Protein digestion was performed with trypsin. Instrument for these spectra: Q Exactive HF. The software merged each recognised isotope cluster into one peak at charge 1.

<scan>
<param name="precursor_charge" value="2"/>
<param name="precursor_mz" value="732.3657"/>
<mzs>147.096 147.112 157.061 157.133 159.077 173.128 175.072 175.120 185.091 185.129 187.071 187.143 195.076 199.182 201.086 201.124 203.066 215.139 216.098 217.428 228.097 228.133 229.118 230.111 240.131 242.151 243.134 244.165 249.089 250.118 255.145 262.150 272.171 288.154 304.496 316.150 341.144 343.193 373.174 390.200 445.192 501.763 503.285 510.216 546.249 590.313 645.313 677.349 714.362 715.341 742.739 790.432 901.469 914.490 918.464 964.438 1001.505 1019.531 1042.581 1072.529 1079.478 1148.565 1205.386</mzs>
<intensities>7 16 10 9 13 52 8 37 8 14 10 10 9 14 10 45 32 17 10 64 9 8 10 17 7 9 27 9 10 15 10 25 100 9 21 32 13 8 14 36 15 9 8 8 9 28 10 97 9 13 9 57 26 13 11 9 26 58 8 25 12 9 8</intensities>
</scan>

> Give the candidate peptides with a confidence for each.
SDLETQISSLNEK - firm, 99%

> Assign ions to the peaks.
* 147.11 = y(1)
* 390.20 = y(3)
* 503.29 = y(4)
* 590.31 = y(5)
* 677.35 = y(6)
* 790.43 = y(7)
* 1019.53 = y(9)
* 1148.57 = y(10)
* 203.07 = b(2)
* 316.15 = b(3)
* 445.19 = b(4)
* 546.25 = b(5)
* 373.17 = y(3)-NH3
* 901.47 = y(8)-NH3
* 501.76 = y(9)-NH3 2+
* 175.07 = a(2)
* 288.15 = a(3)

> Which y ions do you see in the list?
y1, y3, y4, y5, y6, y7, y9 and y10.

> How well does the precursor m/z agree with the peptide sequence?
The computed m/z is 732.3648; the error is therefore +1.2 ppm.